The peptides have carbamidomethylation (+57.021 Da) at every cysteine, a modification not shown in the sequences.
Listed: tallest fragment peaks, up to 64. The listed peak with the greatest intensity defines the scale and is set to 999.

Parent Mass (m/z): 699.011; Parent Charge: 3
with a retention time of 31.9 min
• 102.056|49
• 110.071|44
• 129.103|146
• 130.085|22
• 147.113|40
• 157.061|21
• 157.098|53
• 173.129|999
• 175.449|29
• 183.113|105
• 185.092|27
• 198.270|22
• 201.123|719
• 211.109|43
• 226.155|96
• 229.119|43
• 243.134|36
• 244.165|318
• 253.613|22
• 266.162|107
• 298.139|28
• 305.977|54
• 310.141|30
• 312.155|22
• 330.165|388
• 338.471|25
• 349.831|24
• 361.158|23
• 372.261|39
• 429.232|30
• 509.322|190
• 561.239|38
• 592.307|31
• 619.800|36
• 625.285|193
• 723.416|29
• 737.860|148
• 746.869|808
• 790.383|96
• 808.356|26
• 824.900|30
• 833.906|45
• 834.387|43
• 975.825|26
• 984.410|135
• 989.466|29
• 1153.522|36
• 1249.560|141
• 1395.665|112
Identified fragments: 147.113 is y(1)+ +K, 244.165 is y(2)+ +P, 372.261 is y(3)+ +K, 509.322 is y(4)+ +H, 723.416 is y(6)+ +VD, 592.307 is y(10)++, 1395.665 is y(12)+ +PD, 746.869 is y(13)++ +P, 790.383 is y(14)++ +S, 833.906 is y(15)++ +S, 201.123 is b(2)+ +SL, 330.165 is b(3)+ +E, 429.232 is b(4)+ +V, 129.103 is y(1)-H2O+, 130.085 is y(1)-NH3+, 226.155 is y(2)-H2O+, 737.860 is y(13)-H2O++, 824.900 is y(15)-H2O++, 183.113 is b(2)-H2O+, 312.155 is b(3)-H2O+, 173.129 is a(2)+, 157.098 is internal SP-CO, 185.092 is internal SP, 211.109 is internal EV-H2O, 229.119 is internal EV, 243.134 is internal LE, 266.162 is internal HK, 310.141 is internal PPD, 102.056 is Imm-E, 110.071 is Imm-H
Rank 1: SLEVSSPPDTTEEVDHKPK
Reliability: firm, 99%
Runners-up: -
PTMs: none
Calculated monoisotopic mass: 2094.0117 Da
Bonds covered: 12 of 18
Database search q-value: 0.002
Protein: Na(+)/H(+) exchange regulatory cofactor NHE-RF3 (PDZK1, Q5T2W1)
Position in protein: 359-377
Taxon: Homo sapiens
Cleavage: one end was not made by the enzyme
Stretches of unproven order: S1-L2, P8-D9, T10-E13, V14-D15

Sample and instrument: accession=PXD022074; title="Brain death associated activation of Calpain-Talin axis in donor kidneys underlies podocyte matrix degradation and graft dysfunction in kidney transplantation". Origin (species): Homo sapiens. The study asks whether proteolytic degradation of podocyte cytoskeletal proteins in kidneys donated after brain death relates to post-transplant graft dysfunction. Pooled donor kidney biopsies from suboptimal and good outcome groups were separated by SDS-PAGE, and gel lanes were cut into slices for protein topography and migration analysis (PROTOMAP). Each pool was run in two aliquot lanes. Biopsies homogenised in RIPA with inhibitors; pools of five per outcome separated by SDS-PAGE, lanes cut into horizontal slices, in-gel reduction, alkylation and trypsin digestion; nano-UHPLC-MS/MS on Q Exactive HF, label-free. Conditions of this sample: run type: fraction series; material: kidney cortex biopsy, pooled; fraction: gel slice 20. The protease used was trypsin. The peptides were measured on Q Exactive HF.